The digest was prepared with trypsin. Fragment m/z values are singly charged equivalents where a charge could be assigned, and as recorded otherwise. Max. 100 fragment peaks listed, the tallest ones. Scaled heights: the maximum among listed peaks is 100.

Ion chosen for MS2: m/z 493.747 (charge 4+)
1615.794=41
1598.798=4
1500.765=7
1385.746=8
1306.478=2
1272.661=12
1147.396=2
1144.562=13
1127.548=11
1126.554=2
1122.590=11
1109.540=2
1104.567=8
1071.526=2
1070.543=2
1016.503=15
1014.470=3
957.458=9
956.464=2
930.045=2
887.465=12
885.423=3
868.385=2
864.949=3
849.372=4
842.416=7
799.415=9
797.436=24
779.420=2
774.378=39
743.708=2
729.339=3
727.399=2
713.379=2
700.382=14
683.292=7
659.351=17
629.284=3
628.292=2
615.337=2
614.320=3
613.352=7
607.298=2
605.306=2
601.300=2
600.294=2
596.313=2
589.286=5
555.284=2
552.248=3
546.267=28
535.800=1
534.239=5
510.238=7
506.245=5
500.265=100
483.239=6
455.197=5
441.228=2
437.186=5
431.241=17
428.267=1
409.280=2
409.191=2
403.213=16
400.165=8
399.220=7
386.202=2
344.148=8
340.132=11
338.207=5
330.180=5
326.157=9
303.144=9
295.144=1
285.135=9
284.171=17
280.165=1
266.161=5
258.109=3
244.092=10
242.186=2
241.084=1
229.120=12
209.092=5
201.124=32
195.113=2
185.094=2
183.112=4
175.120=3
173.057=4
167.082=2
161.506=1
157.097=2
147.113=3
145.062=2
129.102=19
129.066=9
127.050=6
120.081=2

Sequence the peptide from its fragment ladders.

For the precursor at m/z 493.747 in charge state 4+, the neutral mass is 1970.959 Da.

y series | from C-terminus | start H2O + H+ (19.018):
y1 147.113: +128.095 = K
y2 284.171: +137.058 = H
y3 431.241: +147.070 = F
y4 546.267: +115.026 = D
y5 659.351: +113.084 = L/I
y6 774.378: +115.027 = D
y7 887.465: +113.087 = L/I
y8 1016.503: +129.038 = E
y9 1144.562: +128.059 = Q
y10 1272.661: +128.099 = K
y11 1385.746: +113.085 = L/I
y12 1500.765: +115.019 = D
y13 1615.794: +115.029 = D
Final y -> MH+: 356.17 = a gap, left open

Starting from a proton (1.007), the b series reads from the N-terminus:
b 129.066: +128.059 = a gap that fits Q, or A + G (order open)
b 244.092: +115.026 = D
b 956.464: +712.372 = a gap, left open

Joining the ladders at b 244.092 and y 1615.794: 113.09 = L/I

Partial sequence: <128.059>DLDDLKQELDLDFHK. Leu and Ile weigh the same, so both are written L.

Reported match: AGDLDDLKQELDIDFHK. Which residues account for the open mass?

128.059: AG, 128.059 by calculation
Total: 1970.959 Da calculated, 1970.959 Da from the precursor.

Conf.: secure
Annotated peaks:
* 1615.794 = y13
* 774.378 = y6
* 546.267 = y4
* 129.102 = y1-H2O
* 431.241 = y3
* 659.351 = y5
* 284.171 = y2
* 1016.503 = y8
* 1144.562 = y9
* 887.465 = y7
* 1272.661 = y10
* 1127.548 = y9-NH3
* 244.092 = b3
* 129.066 = b2
* 344.148 = int(DLD)
* 1385.746 = y11
* 1500.765 = y12
* 330.180 = y5²⁺
* 266.161 = y2-H2O
* 864.949 = y14²⁺
* 147.113 = y1
* 120.081 = imm F
* 1126.554 = y9-H2O
* 956.464 = b9
* 386.202 = int(KQE)